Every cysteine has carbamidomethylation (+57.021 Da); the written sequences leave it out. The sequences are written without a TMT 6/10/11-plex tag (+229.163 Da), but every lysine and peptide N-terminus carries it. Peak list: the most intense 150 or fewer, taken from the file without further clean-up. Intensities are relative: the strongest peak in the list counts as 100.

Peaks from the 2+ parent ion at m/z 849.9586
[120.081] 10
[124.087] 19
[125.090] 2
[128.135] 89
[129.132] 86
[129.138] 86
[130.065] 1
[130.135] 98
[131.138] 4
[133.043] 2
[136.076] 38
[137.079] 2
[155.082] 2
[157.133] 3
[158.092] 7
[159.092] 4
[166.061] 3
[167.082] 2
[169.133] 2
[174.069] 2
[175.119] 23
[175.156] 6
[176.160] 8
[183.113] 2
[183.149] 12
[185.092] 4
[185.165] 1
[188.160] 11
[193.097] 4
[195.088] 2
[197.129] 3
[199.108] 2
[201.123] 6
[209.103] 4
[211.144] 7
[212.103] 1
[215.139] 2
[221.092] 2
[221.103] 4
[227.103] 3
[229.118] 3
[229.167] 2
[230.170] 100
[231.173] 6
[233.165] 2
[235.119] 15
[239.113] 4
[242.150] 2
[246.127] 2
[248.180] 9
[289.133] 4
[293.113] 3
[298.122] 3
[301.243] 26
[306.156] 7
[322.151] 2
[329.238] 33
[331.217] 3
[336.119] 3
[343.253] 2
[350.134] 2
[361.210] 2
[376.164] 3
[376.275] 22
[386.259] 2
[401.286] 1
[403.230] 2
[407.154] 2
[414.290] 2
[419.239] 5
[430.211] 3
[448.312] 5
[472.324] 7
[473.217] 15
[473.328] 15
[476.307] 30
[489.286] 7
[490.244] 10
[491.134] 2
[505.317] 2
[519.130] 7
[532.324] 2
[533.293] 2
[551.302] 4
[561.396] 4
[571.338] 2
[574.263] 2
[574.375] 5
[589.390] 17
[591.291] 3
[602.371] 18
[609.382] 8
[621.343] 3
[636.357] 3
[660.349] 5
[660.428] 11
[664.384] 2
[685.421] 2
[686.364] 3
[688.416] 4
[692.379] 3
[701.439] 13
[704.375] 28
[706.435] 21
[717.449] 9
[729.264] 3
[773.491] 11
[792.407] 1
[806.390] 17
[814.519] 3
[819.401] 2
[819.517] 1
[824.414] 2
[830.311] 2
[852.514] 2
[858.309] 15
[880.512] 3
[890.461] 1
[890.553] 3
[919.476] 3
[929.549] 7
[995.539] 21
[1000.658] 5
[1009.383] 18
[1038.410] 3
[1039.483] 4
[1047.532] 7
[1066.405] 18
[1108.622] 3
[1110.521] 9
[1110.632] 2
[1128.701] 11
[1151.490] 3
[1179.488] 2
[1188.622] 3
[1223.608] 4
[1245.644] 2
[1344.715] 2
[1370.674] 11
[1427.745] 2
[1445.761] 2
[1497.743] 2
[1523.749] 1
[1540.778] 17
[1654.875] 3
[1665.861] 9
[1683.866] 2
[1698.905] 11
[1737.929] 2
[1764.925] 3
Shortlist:
  VFLAGYDLTPSMR, firm
Modifications: only the fixed ones
Explained intensity: 61%
Bonds covered: 11 of 12
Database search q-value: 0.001
Precursor neutral mass: 1697.903 Da
Ion assignments: F immonium (120.081); tag reporter (128.135); tag reporter (129.132); tag reporter (129.138); tag reporter (130.135); tag reporter (131.138); Y immonium (136.076); Y immonium isotope (137.079); y1-NH3 (158.092); y1 (175.119); cleaved tag (230.170); cleaved tag isotope (231.173); internal-LAG (242.150); y2-NH3 (289.133); a1 (301.243); y2 (306.156); b1 (329.238); internal-GYD (336.119); y3-NH3 (376.164); internal-AGYD (407.154); a2 (448.312); y4-NH3 (473.217); b2 (476.307); y4 (490.244); a3 (561.396); y5-NH3 (574.263); b3 (589.390); y5 (591.291); b4 (660.428); y6-H2O (686.364); y6 (704.375); b5 (717.449); y7 (819.401); a6 (852.514); b6 (880.512); b7 (995.539); y9 (1039.483); b8 (1108.622); y10 (1110.521); y11 (1223.608); y12 (1370.674); precursor (1698.905)

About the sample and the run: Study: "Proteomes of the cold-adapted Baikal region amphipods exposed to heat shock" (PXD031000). Conditions of this sample: organism: Eulimnogammarus verrucosus; material: whole body; mixed conditions: heat shock (24.6 °C, 24 h), control 6 °C before and after exposition, pooled reference. The peptides come from proteins digested with trypsin. These spectra were measured on Q Exactive. Charge deconvolution was applied to those fragments whose charge was readable.